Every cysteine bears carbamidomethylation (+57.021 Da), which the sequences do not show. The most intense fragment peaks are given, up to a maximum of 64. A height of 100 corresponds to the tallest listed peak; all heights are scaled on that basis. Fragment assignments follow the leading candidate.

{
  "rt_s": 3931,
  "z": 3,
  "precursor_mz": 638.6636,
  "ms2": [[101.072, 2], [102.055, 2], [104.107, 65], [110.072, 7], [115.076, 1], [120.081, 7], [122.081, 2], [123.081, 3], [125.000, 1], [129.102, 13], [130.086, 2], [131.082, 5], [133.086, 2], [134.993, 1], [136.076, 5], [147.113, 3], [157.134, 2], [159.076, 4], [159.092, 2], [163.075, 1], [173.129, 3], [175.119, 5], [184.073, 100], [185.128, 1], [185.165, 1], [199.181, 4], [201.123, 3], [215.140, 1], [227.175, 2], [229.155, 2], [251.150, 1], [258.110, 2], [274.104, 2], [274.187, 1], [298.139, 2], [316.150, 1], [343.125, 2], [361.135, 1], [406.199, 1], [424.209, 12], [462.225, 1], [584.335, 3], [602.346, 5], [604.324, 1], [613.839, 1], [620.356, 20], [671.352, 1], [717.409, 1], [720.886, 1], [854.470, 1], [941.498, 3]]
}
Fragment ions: 175.119 = y1 +R, 274.187 = y2 +V, 604.324 = y5 +QAM, 717.409 = y6 +L, 854.470 = y7 +H, 941.498 = y8 +S, 613.839 = y11²⁺ +TAL, 671.352 = y12²⁺ +D, 720.886 = y13²⁺ +V, 159.076 = b2 +SA, 274.104 = b3 +D, 361.135 = b4 +S, 343.125 = b4-H2O, 131.082 = a2, 101.072 = imm. Q, 110.072 = imm. H
Best hit: SADSIVDTALSHLQAMVR (90%)
Modifications: none
Molecular formula: C80H136N24O28S
Calculated mass: 1912.9677 Da
Precursor error: +0.7 ppm
Intensity explained: 12%
Bond coverage: 12 of 17
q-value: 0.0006
Neutral mass: 1912.969 Da
Order not shown by the fragments: S1-A2, T8-L10, Q14-M16

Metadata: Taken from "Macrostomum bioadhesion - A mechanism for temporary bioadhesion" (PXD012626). Species of origin: Macrostomum lignano. Recorded for this sample: strain: DV1. The protease used was trypsin. Instrument and fragmentation method: Q Exactive, HCD.